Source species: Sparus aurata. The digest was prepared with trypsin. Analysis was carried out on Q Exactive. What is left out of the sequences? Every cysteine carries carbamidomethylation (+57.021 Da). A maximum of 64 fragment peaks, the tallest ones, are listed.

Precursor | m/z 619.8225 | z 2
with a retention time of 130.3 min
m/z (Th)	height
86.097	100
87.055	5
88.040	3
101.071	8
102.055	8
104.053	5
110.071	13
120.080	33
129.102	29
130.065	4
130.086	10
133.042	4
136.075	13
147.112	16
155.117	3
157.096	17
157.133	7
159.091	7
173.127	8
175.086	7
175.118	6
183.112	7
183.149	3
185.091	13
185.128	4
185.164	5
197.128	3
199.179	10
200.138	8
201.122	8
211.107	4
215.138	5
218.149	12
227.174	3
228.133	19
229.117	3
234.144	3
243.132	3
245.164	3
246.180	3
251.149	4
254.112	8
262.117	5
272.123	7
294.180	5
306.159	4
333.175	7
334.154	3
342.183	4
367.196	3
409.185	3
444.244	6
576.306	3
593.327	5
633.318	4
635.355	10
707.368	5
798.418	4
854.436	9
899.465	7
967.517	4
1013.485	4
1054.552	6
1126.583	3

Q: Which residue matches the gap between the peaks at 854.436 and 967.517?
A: The gap comes to 113.081. The residue that fits is leucine or isoleucine (L/I), residue mass 113.084.

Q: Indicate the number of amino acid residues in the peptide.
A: Peptide length = 11 residues.

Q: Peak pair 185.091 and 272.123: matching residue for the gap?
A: Observed difference: 87.032. Matching residue: serine (S). Residue mass: 87.032.

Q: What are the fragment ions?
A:
* 147.112 = y(1) +K
* 218.149 = y(2) +A
* 333.175 = y(3) +D
* 593.327 = y(5) +FI
* 707.368 = y(6) +N
* 854.436 = y(7) +F
* 967.517 = y(8) +L
* 1054.552 = y(9) +S
* 576.306 = y(10) 2+ +P
* 185.091 = b(2) +SP
* 272.123 = b(3) +S
* 129.102 = y(1)-H2O
* 130.086 = y(1)-NH3
* 200.138 = y(2)-H2O
* 201.122 = y(2)-NH3
* 254.112 = b(3)-H2O
* 367.196 = b(4)-H2O
* 157.096 = a(2)
* 229.117 = internal ID
* 262.117 = internal FN
* 409.185 = internal FNF
* 86.097 = L/I immonium
* 87.055 = N immonium
* 88.040 = D immonium
* 120.080 = F immonium

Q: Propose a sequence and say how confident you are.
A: SPSLFNFIDAK
Confidence: very strong, 99%
Looks chimeric with: LNITYPMLFK, 2+, precursor 620.34. Ions: b(2) 228.133, y(2) 294.180, y(5) 635.355, y(6) 798.418, y(7) 899.465, y(9) 1126.583